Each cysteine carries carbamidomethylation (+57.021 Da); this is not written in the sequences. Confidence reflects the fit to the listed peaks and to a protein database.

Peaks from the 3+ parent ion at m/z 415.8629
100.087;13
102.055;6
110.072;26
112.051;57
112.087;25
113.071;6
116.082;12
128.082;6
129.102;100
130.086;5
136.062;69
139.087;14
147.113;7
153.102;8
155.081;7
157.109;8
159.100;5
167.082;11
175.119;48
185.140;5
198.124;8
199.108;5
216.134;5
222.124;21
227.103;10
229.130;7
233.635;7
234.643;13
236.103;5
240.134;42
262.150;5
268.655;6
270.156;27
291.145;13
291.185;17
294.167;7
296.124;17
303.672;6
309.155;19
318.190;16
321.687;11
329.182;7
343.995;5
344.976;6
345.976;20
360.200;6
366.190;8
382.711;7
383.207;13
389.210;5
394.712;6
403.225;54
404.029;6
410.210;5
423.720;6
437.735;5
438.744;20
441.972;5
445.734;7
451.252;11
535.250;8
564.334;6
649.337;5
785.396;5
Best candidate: unassigned
Observed mass: 1244.567 Da

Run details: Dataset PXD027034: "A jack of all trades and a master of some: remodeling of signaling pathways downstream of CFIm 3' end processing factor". The sample material stems from Homo sapiens. Recorded for this sample: material: cultured cells (cell line). The peptides were measured on Q Exactive HF.